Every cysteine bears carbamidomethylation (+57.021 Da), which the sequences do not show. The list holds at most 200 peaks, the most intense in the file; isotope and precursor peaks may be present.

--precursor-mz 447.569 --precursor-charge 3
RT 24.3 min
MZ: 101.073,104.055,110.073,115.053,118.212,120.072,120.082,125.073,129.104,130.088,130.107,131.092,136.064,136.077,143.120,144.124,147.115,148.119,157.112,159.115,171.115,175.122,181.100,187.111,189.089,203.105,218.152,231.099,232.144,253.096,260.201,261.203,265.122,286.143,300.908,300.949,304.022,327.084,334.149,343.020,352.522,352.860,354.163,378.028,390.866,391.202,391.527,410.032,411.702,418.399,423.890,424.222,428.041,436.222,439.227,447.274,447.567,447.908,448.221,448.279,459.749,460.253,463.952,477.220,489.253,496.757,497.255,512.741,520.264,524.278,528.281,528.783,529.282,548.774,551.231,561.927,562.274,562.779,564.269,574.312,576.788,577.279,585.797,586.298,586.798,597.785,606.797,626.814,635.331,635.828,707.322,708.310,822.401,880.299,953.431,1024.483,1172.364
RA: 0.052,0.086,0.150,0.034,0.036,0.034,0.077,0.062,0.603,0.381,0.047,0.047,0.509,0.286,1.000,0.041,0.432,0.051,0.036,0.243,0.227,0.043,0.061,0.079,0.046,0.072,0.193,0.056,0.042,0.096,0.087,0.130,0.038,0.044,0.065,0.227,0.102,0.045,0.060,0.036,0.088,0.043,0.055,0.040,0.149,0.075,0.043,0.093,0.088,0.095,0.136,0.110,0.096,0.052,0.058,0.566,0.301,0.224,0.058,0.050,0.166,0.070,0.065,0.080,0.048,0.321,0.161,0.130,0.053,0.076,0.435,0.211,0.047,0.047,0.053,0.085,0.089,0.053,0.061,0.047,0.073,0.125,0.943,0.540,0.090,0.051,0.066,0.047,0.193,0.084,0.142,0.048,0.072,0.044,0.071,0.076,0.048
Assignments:
147.115	y1 +K
218.152	y2 +A
520.264	y5 +NGM
459.749	y8^2 +LRE
528.281	y9^2 +H
352.522	y9^3
585.797	y10^2 +D
390.866	y10^3
635.331	y11^2 +V
423.890	y11^3
171.115	b2 +AV
286.143	b3 +D
496.757	b9^2
562.274	b10^2 +M
129.104	y1-18
130.088	y1-17
576.788	y10-18^2
577.279	y10-17^2
626.814	y11-17^2
143.120	a2
447.567	parent^3
253.096	internal DH
104.055	immonium M
110.073	immonium H
130.107	y1-18 M+1
131.092	y1-17 M+1
144.124	a2 M+1
148.119	y1 M+1
352.860	y9^3 M+1
391.202	y10^3 M+1
424.222	y11^3 M+1
460.253	y8^2 M+1
497.255	b9^2 M+1
528.783	y9^2 M+1
529.282	y9^2 M+2
562.779	b10^2 M+1
586.298	y10^2 M+1
586.798	y10^2 M+2
635.828	y11^2 M+1
First choice: AVDHLRENGMAK (prob. 99%)
Elemental formula: C55H93N19O18S
Calculated monoisotopic mass: 1339.6667 Da
Bonds covered: 8 of 11
Residues whose order the peaks leave open: L5-E7, N8-G9

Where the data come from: Sample details: material: bacterial cells; medium: meat simulation medium; time: exponential growth phase. Proteolytic enzyme: trypsin. Measured on Q Exactive HF-X (HCD).